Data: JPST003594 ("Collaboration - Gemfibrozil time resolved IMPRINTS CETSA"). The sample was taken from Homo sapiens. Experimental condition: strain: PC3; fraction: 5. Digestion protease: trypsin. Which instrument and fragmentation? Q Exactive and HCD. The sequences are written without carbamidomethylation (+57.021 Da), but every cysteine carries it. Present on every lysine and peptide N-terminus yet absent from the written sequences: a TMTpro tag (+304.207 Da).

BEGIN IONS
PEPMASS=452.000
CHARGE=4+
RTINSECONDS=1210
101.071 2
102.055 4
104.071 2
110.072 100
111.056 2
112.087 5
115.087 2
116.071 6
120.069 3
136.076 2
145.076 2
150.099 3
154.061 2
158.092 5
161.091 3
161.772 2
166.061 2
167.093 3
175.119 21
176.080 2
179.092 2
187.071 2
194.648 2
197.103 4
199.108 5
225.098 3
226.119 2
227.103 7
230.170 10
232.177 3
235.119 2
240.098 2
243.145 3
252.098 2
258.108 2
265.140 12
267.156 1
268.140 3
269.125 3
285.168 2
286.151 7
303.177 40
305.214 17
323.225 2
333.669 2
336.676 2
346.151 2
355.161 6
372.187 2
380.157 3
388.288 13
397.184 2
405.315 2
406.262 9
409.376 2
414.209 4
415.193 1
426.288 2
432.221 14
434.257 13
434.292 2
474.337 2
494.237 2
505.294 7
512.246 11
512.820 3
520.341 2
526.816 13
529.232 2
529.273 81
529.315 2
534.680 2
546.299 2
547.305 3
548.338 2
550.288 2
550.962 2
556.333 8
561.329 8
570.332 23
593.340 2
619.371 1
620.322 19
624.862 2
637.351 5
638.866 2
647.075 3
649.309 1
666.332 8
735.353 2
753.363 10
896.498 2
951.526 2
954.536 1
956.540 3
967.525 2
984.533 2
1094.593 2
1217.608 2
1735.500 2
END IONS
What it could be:
1) EADKSHPEQR	99%
Modified residues: only the fixed ones; Molecular formula: C64[13C]14H127N19[15N]4O25; Explained intensity: 76%; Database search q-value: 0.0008; Protein match: Na(+)/H(+) exchange regulatory cofactor NHE-RF1 (NHERF1, O14745); Residues: 139-148; Organism: Homo sapiens; Neutral mass: 1803.971 Da; Order not shown by the fragments: none
Interpreted peaks: imm(Q) = 101.07 | imm(E) = 102.06 | imm(H) = 110.07 | imm(R-NH3) = 112.09 | y_1-NH3 = 158.09 | y_1 = 175.12 | int. AD = 187.07 | int. SH-CO = 197.10 | int. PE-CO = 199.11 | int. SH = 225.10 | int. PE = 227.10 | int. HP = 235.12 | int. EQ-H2O = 240.10 | int. EQ = 258.11 | y_4++ = 265.14 | y_2-H2O = 285.17 | y_2-NH3 = 286.15 | y_2 = 303.18 | whole tag = 305.21 | y_5++ = 333.67 | int. PEQ = 355.16 | a_1 = 406.26 | y_3-H2O = 414.21 | y_3-NH3 = 415.19 | y_3 = 432.22 | b_1 = 434.26 | b_2 = 505.29 | y_4-NH3 = 512.25 | int. KS = 520.34 | b_4++ = 526.82 | y_4 = 529.27 | int. DK = 548.34 | b_5-H2O++ = 561.33 | b_5++ = 570.33 | y_7++ = 593.34 | int. ADK = 619.37 | b_3 = 620.32 | b_6++ = 638.87 | y_5-NH3 = 649.31 | y_5 = 666.33 | y_6-H2O = 735.35 | y_6 = 753.36